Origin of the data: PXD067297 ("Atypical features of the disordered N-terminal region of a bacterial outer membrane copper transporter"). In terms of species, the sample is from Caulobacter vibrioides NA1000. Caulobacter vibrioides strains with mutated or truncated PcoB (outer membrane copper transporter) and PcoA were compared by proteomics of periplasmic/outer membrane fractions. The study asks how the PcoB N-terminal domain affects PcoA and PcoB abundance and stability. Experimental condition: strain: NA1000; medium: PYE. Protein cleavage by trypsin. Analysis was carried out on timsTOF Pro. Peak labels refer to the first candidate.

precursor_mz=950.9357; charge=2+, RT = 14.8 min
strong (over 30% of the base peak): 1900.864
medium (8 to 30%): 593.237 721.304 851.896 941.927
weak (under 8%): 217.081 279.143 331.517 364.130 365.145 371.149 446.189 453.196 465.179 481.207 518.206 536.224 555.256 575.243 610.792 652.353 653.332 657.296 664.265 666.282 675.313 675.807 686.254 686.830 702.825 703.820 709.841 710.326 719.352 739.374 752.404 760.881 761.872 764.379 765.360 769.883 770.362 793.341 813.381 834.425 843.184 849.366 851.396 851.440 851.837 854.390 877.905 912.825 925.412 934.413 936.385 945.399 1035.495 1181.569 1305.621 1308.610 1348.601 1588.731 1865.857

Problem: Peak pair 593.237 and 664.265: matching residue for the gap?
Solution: With a residue mass of 71.037, alanine (A) matches the gap of 71.028.

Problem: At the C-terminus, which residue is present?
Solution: E = glutamate.

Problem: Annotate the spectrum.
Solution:
y(3) +SEE 364.130
y(4) +T 465.179
y(5) +A 536.224
y(6) +G 593.237
y(7) +A 664.265
y(8) +G 721.304
y(10) +GA 849.366
y(11) +S 936.385
y(15)++ 702.825
y(18)++ +PAE 851.396
b(6) 653.332
b(11)++ 555.256
b(14) +AGA 1308.610
y(5)-H2O 518.206
y(19)-H2O++ 877.905
b(3)-H2O 279.143
b(10)-NH3 1035.495
b(13)-NH3++ 610.792
b(15)-NH3 1348.601
b(16)-H2O++ 709.841
b(16)-NH3++ 710.326
parent-H2O++ 941.927
y(18)++ isotope 851.896

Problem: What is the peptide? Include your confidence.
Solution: QAPAERPQSSGAGAGATSEE [99%]

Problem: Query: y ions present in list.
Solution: y3, y4, y5, y6, y7, y8, y10, y11, y15 and y18.

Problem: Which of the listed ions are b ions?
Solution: b6, b11 and b14.